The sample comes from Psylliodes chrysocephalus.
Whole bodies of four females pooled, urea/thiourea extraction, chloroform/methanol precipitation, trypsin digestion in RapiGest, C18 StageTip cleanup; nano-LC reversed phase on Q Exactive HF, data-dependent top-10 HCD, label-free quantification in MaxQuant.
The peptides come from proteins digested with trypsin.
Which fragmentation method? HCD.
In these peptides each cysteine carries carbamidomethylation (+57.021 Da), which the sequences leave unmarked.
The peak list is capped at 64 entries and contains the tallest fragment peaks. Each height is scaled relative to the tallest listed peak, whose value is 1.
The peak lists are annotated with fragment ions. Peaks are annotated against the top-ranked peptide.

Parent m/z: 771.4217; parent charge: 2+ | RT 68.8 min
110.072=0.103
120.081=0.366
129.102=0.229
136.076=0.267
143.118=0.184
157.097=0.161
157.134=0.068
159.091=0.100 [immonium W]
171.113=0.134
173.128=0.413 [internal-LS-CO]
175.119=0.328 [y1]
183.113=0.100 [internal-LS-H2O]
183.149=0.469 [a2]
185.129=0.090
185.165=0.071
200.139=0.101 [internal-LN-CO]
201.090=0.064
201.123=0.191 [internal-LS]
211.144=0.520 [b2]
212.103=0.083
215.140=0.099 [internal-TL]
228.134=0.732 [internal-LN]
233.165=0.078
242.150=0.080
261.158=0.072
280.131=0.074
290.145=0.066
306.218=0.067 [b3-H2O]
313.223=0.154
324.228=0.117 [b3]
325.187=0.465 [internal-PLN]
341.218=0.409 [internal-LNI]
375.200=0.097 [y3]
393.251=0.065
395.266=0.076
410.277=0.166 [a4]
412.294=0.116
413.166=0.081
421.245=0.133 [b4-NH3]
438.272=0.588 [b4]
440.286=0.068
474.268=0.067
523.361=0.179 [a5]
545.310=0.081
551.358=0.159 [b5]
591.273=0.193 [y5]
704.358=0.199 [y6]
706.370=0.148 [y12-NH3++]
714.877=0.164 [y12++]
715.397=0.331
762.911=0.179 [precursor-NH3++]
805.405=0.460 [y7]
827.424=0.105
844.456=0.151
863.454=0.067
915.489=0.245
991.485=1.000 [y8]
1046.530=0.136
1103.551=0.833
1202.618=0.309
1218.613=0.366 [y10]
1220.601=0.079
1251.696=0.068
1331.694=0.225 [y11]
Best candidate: LPLNIWTLSEAER - 99%
Elemental formula: C70H112N18O21 | Theoretical neutral mass: 1540.8249 Da | Explained intensity: 62% | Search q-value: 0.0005 | From protein: Ribosomal protein L55 (PSYICH_LOCUS11129, A0A9P0D6M2) | Protein positions: 57-69 | Organism: Psylliodes chrysocephalus | Observed mass: 1540.829 Da | Order taken from the database: S9-E10, A11-E12